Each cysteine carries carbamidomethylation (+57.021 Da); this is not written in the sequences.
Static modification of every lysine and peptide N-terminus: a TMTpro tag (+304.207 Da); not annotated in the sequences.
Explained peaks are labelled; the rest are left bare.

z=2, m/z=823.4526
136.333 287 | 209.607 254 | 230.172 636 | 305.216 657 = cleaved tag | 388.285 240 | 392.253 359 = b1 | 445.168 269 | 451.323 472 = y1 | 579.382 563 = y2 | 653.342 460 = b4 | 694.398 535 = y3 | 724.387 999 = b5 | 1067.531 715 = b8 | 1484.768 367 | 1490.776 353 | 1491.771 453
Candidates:
1. SSSSAVEDQK (99%)
Mass error: +5.5 ppm
Cleavages seen: 6 of 9
Protein: Protein bassoon (Bsn, O88737)
Taxon: Mus musculus
Order taken from the database: V6-E7

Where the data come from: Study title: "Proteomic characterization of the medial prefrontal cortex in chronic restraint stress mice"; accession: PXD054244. Source organism: Mus musculus. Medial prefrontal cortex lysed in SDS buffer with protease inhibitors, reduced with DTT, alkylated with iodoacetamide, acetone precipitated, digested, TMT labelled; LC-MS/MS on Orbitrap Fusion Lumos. Conditions of this sample: material: medial prefrontal cortex. Protein digestion was performed with trypsin. For these measurements the instrument was Orbitrap Fusion Lumos.